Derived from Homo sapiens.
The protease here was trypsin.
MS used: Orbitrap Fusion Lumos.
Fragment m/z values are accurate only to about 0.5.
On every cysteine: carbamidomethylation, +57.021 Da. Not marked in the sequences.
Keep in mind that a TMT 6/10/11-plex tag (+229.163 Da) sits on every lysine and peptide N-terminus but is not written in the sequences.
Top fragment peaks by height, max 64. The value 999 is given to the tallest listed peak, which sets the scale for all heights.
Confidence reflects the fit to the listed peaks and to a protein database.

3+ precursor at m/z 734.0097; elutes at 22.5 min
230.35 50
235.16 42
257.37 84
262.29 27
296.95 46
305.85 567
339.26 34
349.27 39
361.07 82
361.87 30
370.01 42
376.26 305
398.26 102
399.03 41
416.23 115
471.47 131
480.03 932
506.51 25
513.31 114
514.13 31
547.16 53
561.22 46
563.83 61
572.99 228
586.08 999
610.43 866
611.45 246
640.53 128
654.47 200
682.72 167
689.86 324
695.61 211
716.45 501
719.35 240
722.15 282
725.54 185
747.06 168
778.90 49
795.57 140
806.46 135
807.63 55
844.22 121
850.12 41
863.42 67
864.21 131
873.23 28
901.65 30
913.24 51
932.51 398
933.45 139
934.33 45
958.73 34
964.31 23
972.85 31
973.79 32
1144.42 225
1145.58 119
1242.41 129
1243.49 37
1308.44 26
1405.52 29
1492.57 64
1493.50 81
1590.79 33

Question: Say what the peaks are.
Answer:
ion	m/z
y2^2	257.37
y3^2	305.85
y1	376.26
b2-H2O or y5^2	398.26
b2	416.23
y6^2	480.03
y2	513.31
y2 13C	514.13
b3	547.16
b10-H3PO4^2	572.99
y8^2	586.08
y3	610.43
y3 13C	611.45
b11-H3PO4^2	654.47
b12-H3PO4^2	682.72
b5	719.35
b13-H3PO4^2	747.06
y5 or b14-H3PO4^2	795.57
b6	806.46
b6 13C	807.63
b14^2 or y14-H3PO4^2	844.22
b7	863.42
b15-H3PO4^2	864.21
y15-H3PO4^2	901.65
b8-H3PO4	932.51
b8-H3PO4 13C	933.45
b10	1242.41
b10 13C	1243.49
b11	1405.52
b13	1590.79

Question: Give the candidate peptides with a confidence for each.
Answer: {"ADMTASGS[+79.9663]PDYGQPHK": "confident"}

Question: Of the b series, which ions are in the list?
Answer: b2, b3, b5, b6, b7, b10, b11 and b13.

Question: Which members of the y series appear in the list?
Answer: y1, y2, y3, y6 and y8.

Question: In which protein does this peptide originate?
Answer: Friend leukemia integration 1 transcription factor (FLI1, Q01543), residues 32 to 47.